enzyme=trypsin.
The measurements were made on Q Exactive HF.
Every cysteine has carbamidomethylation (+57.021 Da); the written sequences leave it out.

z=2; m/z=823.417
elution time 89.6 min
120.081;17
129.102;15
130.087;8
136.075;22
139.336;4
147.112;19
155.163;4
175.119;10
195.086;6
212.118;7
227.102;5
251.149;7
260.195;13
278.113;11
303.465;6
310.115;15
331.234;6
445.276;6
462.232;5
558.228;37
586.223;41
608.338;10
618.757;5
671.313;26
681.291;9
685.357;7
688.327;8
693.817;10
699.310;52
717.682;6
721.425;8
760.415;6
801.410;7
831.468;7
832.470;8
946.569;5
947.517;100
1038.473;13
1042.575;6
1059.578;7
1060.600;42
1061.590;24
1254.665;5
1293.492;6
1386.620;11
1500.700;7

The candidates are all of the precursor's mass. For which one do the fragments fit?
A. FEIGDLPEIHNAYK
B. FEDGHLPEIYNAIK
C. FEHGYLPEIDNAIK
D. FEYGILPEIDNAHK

Option B, FEDGHLPEIYNAIK. Match counts for b and y ions: 2 for A, 15 for B, 7 for C and 3 for D.

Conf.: near certain, 99%
Interpreted peaks:
| m/z | ion |
|---|---|
| 947.517 | y8 |
| 699.310 | b6 |
| 1060.600 | y9 |
| 586.223 | b5 |
| 558.228 | a5 |
| 671.313 | a6 |
| 136.075 | Y immonium |
| 147.112 | y1 |
| 120.081 | F immonium |
| 310.115 | internal-DGH |
| 129.102 | y1-18 |
| 1038.473 | b9 |
| 260.195 | y2 |
| 278.113 | internal-YN |
| 1386.620 | b12 |
| 693.817 | b12^2 |
| 608.338 | y5 |
| 681.291 | b6-18 |
| 130.087 | y1-17 |
| 688.327 | internal-PEIYNA |
| 721.425 | y6 |
| 685.357 | y12^2 |
| 251.149 | internal-HL |
| 195.086 | internal-GH |
| 445.276 | y4 |
| 331.234 | y3 |
| 227.102 | internal-PE |
| 1254.665 | y11 |
| 462.232 | internal-IYNA |